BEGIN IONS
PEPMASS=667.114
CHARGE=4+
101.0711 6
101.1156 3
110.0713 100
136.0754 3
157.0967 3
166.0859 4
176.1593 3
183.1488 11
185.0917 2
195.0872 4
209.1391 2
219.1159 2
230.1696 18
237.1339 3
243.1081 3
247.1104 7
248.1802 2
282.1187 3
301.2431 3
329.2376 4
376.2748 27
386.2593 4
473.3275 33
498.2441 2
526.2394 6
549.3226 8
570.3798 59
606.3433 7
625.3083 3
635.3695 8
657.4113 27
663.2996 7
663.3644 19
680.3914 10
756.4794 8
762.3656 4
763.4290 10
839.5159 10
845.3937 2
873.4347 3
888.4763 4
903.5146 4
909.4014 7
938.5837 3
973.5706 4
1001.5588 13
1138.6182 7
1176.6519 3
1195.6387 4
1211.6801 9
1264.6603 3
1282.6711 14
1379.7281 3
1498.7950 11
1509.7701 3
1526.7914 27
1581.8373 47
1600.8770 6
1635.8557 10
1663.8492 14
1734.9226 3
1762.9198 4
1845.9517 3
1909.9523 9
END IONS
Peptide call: [TMT6plex]-VGYGGQPIHGSPFHVM[Oxidation]VSPPK[TMT6plex], 99%
Molecular formula: C117[13C]8H191N29[15N]2O31S
Share of listed intensity explained: 79%
Bond coverage: 19 of 20
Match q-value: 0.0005
From protein: Calponin-homology (CH) domain-containing protein (NEMVEDRAFT_v1g239614, A7RNL3)
Species: Nematostella vectensis
Order not shown by the fragments: Q6-P7
Fragment ions:
  376.2748 y1
  473.3275 y2
  570.3798 y3
  657.4113 y4
  756.4794 y5
  903.5146 y6
  329.2376 b1
  386.2593 b2
  549.3226 b3
  606.3433 b4
  663.3644 b5
  888.4763 b7
  1001.5588 b8
  1138.6182 b9
  1195.6387 b10
  1282.6711 b11
  1379.7281 b12
  1526.7914 b13
  1663.8492 b14
  1762.9198 b15
  1909.9523 b16
  839.5159 y6-CH4SO
  938.5837 y7-CH4SO
  1600.8770 y13-CH4SO
  1264.6603 b11-H2O
  1509.7701 b13-NH3
  1845.9517 b16-CH4SO
  301.2431 a1
  635.3695 a5
  973.5706 a8
  1498.7950 a13
  1635.8557 a14
  1734.9226 a15
  157.0967 int. SP-CO
  185.0917 int. SP
  195.0872 int. HG
  209.1391 int. HV-CO
  219.1159 int. VM[Oxidation]-CO
  237.1339 int. HV
  243.1081 int. GGQ
  247.1104 int. VM[Oxidation]
  282.1187 int. HGS
  101.0711 Q immonium
  110.0713 H immonium
  136.0754 Y immonium
  230.1696 intact tag

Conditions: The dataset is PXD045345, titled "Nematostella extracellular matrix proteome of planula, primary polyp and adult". The material is from Nematostella vectensis. Experimental condition: material: decellularized mesoglea (extracellular matrix). Protease: trypsin. Instrument of acquisition: Q Exactive.